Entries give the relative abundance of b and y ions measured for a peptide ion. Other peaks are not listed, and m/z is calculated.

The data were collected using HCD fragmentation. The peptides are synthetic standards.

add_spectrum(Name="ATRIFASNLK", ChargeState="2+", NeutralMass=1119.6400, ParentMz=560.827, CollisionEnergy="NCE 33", peaks=[
    (974.542, 224, "b9"),
    (861.458, 999, "b8"),
    (792.461, 68, "y7"),
    (747.415, 273, "b7"),
    (679.377, 68, "y6"),
    (660.383, 130, "b6"),
    (589.346, 103, "b5"),
    (487.775, 24, "b9++"),
    (461.272, 43, "y4"),
    (442.277, 41, "b4"),
    (431.233, 40, "b8++"),
    (374.240, 47, "y3"),
    (330.695, 29, "b6++"),
    (329.193, 78, "b3"),
    (260.197, 220, "y2"),
    (173.092, 32, "b2"),
    (147.113, 489, "y1")
])

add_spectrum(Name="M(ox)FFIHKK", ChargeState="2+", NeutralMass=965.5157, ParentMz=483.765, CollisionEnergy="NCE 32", peaks=[
    (820.417, 145, "b6"),
    (672.419, 911, "y5"),
    (525.351, 393, "y4"),
    (442.180, 223, "b3"),
    (412.267, 406, "y3"),
    (295.111, 354, "b2"),
    (275.208, 432, "y2"),
    (147.113, 999, "y1")
])

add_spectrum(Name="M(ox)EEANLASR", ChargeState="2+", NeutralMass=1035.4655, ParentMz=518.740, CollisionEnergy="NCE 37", peaks=[
    (889.437, 274, "y8"),
    (760.395, 999, "y7"),
    (631.352, 966, "y6"),
    (560.315, 497, "y5"),
    (446.272, 353, "y4"),
    (406.128, 181, "b3"),
    (333.188, 443, "y3"),
    (277.085, 301, "b2"),
    (262.151, 175, "y2"),
    (175.119, 340, "y1")
])

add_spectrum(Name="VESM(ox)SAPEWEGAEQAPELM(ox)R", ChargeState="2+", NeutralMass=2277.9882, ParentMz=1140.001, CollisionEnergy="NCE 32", peaks=[
    (1729.785, 47, "y15"),
    (1658.748, 739, "y14"),
    (1561.695, 40, "y13"),
    (1432.653, 219, "y12"),
    (1246.573, 327, "y11"),
    (1117.531, 522, "y10"),
    (1060.509, 77, "y9"),
    (989.472, 230, "y8"),
    (860.429, 226, "y7"),
    (829.878, 133, "y14++"),
    (781.351, 45, "y13++"),
    (732.371, 342, "y6"),
    (661.334, 999, "y5"),
    (621.255, 109, "b6"),
    (564.281, 36, "y4"),
    (550.218, 85, "b5"),
    (463.186, 64, "b4"),
    (435.238, 190, "y3"),
    (322.154, 81, "y2"),
    (316.150, 171, "b3"),
    (229.118, 196, "b2"),
    (175.119, 198, "y1")
])

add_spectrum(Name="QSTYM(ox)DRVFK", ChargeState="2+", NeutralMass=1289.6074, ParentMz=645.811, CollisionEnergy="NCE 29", peaks=[
    (1162.556, 306, "y9"),
    (1144.509, 305, "b9"),
    (1075.524, 553, "y8"),
    (997.441, 173, "b8"),
    (974.476, 374, "y7"),
    (811.413, 579, "y6"),
    (664.378, 378, "y5"),
    (581.782, 499, "y9++"),
    (572.758, 558, "b9++"),
    (549.351, 513, "y4"),
    (538.266, 340, "y8++"),
    (499.224, 136, "b8++"),
    (317.146, 137, "b3"),
    (294.181, 688, "y2"),
    (216.098, 445, "b2"),
    (147.113, 999, "y1")
])

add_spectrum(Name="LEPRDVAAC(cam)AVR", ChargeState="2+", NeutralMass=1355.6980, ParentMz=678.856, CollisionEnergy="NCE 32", peaks=[
    (1182.594, 35, "b11"),
    (1083.525, 27, "b10"),
    (861.425, 74, "y8"),
    (852.457, 29, "b8"),
    (746.398, 60, "y7"),
    (647.329, 56, "y6"),
    (611.315, 22, "b5"),
    (557.793, 999, "y10++"),
    (542.266, 20, "b10++"),
    (509.267, 23, "y9++"),
    (505.255, 20, "y4"),
    (175.119, 175, "y1")
])

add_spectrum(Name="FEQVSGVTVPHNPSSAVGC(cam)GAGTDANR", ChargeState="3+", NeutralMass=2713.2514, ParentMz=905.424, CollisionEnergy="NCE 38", peaks=[
    (1767.783, 264, "y18"),
    (1533.671, 328, "y16"),
    (1419.628, 999, "y15"),
    (1322.575, 96, "y14"),
    (1235.543, 146, "y13"),
    (1148.511, 167, "y12"),
    (1077.474, 224, "y11"),
    (978.406, 663, "y10"),
    (921.384, 183, "y9"),
    (884.395, 202, "y18++"),
    (848.415, 52, "b8"),
    (835.869, 76, "y17++"),
    (761.354, 368, "y8"),
    (710.318, 49, "y15++"),
    (704.332, 122, "y7"),
    (648.323, 56, "b12++"),
    (633.295, 225, "y6"),
    (576.274, 61, "y5"),
    (504.245, 103, "b4"),
    (475.226, 99, "y4"),
    (405.177, 839, "b3"),
    (360.199, 817, "y3"),
    (317.151, 48, "y6++"),
    (289.162, 71, "y2"),
    (277.118, 773, "b2"),
    (238.117, 85, "y4++"),
    (175.119, 368, "y1")
])

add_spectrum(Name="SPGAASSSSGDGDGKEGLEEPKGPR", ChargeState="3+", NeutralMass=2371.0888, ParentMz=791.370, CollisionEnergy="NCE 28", peaks=[
    (1111.574, 136, "y10"),
    (1094.509, 613, "y23++"),
    (1076.413, 121, "b13"),
    (1065.999, 162, "y22++"),
    (1030.480, 999, "y21++"),
    (1022.459, 81, "b22++"),
    (994.961, 969, "y20++"),
    (982.532, 174, "y9"),
    (951.445, 488, "y19++"),
    (907.929, 299, "y18++"),
    (904.364, 60, "b11"),
    (864.413, 291, "y17++"),
    (820.897, 164, "y16++"),
    (812.426, 91, "y7"),
    (792.387, 165, "y15++"),
    (734.873, 284, "y14++"),
    (695.789, 107, "b16++"),
    (683.383, 130, "y6"),
    (648.849, 326, "y12++"),
    (554.341, 159, "y5"),
    (471.220, 110, "b6"),
    (384.188, 332, "b5"),
    (329.193, 63, "y3"),
    (313.151, 409, "b4"),
    (242.114, 242, "b3"),
    (185.092, 227, "b2")
])

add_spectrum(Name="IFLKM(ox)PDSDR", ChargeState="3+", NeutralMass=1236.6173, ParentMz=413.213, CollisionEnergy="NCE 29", peaks=[
    (864.388, 104, "y7"),
    (736.293, 390, "y6"),
    (589.258, 999, "y5"),
    (562.774, 180, "y9++"),
    (492.205, 53, "y4"),
    (489.240, 231, "y8++"),
    (432.698, 330, "y7++"),
    (377.178, 217, "y3"),
    (368.650, 42, "y6++"),
    (295.132, 29, "y5++"),
    (290.146, 8, "y2"),
    (261.160, 113, "b2"),
    (175.119, 162, "y1")
])